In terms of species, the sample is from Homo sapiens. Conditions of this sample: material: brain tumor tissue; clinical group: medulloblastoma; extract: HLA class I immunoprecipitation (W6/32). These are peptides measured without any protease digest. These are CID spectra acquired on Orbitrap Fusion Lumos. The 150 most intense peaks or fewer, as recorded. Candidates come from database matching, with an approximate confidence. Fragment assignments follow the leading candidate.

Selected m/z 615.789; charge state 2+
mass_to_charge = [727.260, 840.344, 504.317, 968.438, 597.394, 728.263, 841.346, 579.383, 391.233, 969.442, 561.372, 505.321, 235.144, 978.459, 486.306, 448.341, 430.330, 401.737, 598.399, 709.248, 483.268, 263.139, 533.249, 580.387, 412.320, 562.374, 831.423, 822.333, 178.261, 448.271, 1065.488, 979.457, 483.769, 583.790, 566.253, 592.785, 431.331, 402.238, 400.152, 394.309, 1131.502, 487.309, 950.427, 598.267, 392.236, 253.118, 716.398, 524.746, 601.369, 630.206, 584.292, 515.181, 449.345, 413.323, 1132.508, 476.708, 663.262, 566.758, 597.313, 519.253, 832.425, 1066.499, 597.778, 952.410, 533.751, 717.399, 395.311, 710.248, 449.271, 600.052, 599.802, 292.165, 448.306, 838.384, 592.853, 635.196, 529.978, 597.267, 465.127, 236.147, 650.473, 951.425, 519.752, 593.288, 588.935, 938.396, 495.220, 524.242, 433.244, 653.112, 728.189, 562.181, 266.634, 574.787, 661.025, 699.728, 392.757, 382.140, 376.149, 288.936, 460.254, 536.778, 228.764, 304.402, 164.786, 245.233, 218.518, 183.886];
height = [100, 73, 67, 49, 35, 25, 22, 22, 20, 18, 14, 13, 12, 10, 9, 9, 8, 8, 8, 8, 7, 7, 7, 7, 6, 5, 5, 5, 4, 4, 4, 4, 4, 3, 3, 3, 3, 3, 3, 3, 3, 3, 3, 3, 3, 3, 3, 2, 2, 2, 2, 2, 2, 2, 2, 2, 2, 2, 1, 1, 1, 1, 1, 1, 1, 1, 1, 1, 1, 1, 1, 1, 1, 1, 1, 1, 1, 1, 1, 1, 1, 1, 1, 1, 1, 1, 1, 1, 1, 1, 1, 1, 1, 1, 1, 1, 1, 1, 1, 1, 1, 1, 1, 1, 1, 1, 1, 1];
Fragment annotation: 253.12 = y2 +SF, 400.15 = y3 +M[Oxidation], 515.18 = y4 +D, 630.21 = y5 +D, 727.26 = y6 +P, 840.34 = y7 +I, 968.44 = y8 +K, 1131.50 = y9 +Y, 566.25 = y9²⁺, 263.14 = b2 +VY, 391.23 = b3 +K, 504.32 = b4 +I, 601.37 = b5 +P, 716.40 = b6 +D, 831.42 = b7 +D, 978.46 = b8 +M[Oxidation], 1065.49 = b9 +S, 533.25 = b9²⁺, 382.14 = y3-H2O, 663.26 = y6-CH4SO, 709.25 = y6-H2O, 822.33 = y7-H2O, 950.43 = y8-H2O, 486.31 = b4-H2O, 524.24 = b9-H2O²⁺, 235.14 = a2, 583.79 = precursor-CH4SO²⁺, 292.17 = internal YK, 465.13 = internal DDM[Oxidation]S, 562.18 = internal PDDM[Oxidation]S, 236.15 = a2 13C, 392.24 = b3 13C, 487.31 = b4-H2O 13C, 505.32 = b4 13C, 533.75 = b9²⁺ 13C, 566.76 = y9²⁺ 13C, 584.29 = precursor-CH4SO²⁺ 13C, 710.25 = y6-H2O 13C, 717.40 = b6 13C, 728.26 = y6 13C, 832.43 = b7 13C, 841.35 = y7 13C, 951.43 = y8-H2O 13C, 969.44 = y8 13C, 979.46 = b8 13C, 1066.50 = b9 13C, 1132.51 = y9 13C
Best candidate: VYKIPDDM[Oxidation]SF
How sure: 99%
PTMs: oxidation on M8
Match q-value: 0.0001
From protein: Synaptic vesicle membrane protein VAT-1 homolog-like (VAT1L, Q9HCJ6)
Protein's organism: Homo sapiens
Order taken from the database: none